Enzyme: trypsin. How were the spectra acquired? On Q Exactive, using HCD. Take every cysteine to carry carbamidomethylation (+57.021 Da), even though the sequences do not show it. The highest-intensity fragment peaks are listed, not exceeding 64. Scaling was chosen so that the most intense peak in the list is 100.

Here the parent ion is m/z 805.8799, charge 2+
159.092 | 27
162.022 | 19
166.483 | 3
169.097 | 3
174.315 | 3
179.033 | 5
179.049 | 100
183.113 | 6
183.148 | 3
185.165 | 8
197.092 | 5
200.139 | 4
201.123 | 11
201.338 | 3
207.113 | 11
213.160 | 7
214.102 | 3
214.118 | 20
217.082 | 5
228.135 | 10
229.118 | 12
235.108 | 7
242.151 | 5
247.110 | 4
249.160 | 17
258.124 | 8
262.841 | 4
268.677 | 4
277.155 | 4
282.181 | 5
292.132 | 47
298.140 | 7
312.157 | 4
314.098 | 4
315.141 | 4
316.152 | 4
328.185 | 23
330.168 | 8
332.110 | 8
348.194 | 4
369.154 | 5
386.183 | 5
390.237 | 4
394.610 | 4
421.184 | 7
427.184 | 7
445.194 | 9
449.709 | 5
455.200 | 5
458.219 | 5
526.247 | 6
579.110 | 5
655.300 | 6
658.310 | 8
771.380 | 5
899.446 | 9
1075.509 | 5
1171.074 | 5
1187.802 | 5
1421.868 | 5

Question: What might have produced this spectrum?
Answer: VNLDTDLQWAYLC [confident]

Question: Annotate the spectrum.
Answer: 159.092 imm W; 179.049 y1; 197.092 b2-NH3; 200.139 NL-CO internal; 201.123 LD-CO internal; 207.113 AY-CO internal; 214.118 b2; 217.082 DT internal; 228.135 NL internal; 229.118 LD internal; 235.108 AY internal; 242.151 LQ internal; 249.160 YL-CO internal; 258.124 WA internal; 277.155 YL internal; 292.132 y2; 312.157 LDT-H2O internal; 314.098 DTD-H2O internal; 330.168 LDT internal; 332.110 DTD internal; 348.194 AYL internal; 386.183 QWA internal; 421.184 WAY internal; 445.194 LDTD internal; 455.200 y3; 526.247 b5-NH3; 658.310 b6; 771.380 b7; 899.446 b8

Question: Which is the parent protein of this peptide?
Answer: Fructose-bisphosphate aldolase (MMYC01_201349, G0Z837), residues 290 to 302.